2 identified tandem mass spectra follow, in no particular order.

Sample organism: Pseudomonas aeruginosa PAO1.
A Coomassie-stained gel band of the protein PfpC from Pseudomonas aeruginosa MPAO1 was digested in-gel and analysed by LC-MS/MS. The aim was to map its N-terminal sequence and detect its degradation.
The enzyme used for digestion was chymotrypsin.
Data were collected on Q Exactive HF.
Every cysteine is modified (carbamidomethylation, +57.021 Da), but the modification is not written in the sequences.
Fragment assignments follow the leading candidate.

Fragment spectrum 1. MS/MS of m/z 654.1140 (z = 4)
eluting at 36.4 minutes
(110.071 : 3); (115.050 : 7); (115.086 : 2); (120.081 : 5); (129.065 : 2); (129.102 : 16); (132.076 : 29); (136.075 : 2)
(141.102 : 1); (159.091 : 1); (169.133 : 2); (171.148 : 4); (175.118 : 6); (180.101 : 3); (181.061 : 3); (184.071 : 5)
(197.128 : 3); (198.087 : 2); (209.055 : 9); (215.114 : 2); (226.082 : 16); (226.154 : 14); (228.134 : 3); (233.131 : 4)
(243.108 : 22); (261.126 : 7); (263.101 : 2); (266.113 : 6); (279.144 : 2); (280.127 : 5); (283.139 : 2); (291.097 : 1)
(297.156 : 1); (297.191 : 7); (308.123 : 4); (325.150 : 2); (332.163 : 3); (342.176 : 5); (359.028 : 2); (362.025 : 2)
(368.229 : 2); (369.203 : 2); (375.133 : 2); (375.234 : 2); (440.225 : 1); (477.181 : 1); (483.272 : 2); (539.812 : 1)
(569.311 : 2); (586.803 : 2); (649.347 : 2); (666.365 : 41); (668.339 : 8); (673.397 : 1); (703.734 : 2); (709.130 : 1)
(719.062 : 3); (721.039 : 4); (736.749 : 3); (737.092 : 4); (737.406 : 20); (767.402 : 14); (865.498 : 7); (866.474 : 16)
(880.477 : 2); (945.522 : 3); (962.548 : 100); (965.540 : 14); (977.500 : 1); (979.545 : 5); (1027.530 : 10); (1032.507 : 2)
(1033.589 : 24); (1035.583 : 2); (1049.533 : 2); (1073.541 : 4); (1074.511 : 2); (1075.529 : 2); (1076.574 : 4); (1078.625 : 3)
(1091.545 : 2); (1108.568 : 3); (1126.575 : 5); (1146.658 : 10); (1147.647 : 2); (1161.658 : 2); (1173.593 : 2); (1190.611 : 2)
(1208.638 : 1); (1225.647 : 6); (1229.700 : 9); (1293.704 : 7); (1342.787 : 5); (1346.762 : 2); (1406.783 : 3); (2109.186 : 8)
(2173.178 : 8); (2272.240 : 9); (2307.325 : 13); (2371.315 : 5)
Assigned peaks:
* 110.071 = immonium H
* 169.133 = internal VP-28
* 175.118 = y1
* 197.128 = internal VP
* 215.114 = a2
* 226.082 = b2-17
* 226.154 = internal PK
* 228.134 = internal QV
* 233.131 = internal IM[Oxidation]-28
* 243.108 = b2
* 261.126 = internal IM[Oxidation]
* 297.191 = internal APK
* 325.150 = b3-17
* 332.163 = internal M[Oxidation]IA
* 342.176 = b3
* 368.229 = internal APKA
* 369.203 = y7^2+
* 375.234 = y3
* 440.225 = internal PRAD
* 569.311 = y5
* 649.347 = y6-17
* 666.365 = y6
* 737.406 = y7
* 865.498 = y8
* 945.522 = y9-17
* 962.548 = y9
* 965.540 = b18-18^2+
* 1033.589 = y10
* 1091.545 = b10-17
* 1108.568 = b10
* 1146.658 = y11
* 1190.611 = b11-17
* 1229.700 = y12-64
* 1293.704 = y12
* 1342.787 = y13-64
* 1406.783 = y13
* 2109.186 = y20-64
* 2173.178 = y20
* 2272.240 = y21
* 2307.325 = y22-64
* 2371.315 = y22
What it could be:
- NQVVPRADLDVIM[Oxidation]IAPKAPGHTVR | 99%
Intensity explained: 63% | Protein: Ketol-acid reductoisomerase (NADP(+)) (ilvC, Q9HVA2)

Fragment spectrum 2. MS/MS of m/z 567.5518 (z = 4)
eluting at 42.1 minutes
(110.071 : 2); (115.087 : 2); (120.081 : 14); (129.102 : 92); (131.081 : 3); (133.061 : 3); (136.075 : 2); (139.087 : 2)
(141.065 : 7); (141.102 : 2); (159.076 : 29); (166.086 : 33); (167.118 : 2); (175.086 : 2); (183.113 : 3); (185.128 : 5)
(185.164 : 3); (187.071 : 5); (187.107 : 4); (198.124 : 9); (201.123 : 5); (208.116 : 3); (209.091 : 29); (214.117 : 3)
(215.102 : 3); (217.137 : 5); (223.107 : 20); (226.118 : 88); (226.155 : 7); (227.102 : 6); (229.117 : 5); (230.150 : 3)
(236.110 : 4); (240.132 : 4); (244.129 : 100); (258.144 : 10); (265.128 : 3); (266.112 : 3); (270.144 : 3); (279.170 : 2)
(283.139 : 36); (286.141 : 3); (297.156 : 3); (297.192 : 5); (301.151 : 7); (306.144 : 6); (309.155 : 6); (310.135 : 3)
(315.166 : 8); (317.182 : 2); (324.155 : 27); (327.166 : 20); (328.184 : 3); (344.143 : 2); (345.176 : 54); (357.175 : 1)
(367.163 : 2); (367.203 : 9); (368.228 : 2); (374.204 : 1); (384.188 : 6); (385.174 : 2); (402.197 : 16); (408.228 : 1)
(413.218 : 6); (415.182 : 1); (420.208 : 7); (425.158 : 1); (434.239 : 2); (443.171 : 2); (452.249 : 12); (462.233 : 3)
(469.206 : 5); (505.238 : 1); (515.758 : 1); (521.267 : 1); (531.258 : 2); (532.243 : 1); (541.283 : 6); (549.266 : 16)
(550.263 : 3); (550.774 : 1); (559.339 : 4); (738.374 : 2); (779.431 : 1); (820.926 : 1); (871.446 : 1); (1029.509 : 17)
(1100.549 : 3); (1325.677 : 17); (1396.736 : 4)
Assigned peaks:
* 110.071 = immonium H
* 120.081 = immonium F
* 159.076 = a2
* 166.086 = y1
* 187.071 = b2
* 415.182 = b4
* 550.774 = y10^2+
* 738.374 = y6
* 820.926 = y15^2+
* 871.446 = b8
* 1029.509 = y9
* 1100.549 = y10
* 1325.677 = y12
* 1396.736 = y13
What it could be:
- ADLDVIMIAPKAPGHTVRSEF | 90%
Intensity explained: 15% | Protein: Ketol-acid reductoisomerase (NADP(+)) (ilvC, Q9HVA2)